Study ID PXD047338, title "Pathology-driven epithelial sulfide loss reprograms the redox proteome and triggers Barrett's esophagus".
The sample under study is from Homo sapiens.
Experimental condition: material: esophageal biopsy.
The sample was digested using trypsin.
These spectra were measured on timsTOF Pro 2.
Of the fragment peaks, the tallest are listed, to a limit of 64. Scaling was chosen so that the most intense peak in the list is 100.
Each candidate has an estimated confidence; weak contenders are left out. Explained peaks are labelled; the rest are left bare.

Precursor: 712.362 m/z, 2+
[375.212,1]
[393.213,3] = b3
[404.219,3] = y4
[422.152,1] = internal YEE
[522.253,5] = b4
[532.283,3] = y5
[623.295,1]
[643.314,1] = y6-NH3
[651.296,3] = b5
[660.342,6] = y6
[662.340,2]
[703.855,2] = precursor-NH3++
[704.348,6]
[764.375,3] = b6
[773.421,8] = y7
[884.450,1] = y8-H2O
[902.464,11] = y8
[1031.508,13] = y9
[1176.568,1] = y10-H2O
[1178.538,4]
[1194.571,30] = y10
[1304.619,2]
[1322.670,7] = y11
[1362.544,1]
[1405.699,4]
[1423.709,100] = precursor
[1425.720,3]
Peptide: TKYEELQQTAGR (near certain, 99%)
PTMs: none; Formula: C60H98N18O22; Calculated monoisotopic mass: 1422.7103 Da; Bond coverage: 8 of 11; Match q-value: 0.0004; Species: Homo sapiens; Neutral mass: 1422.709 Da; Order not shown by the fragments: T9-R12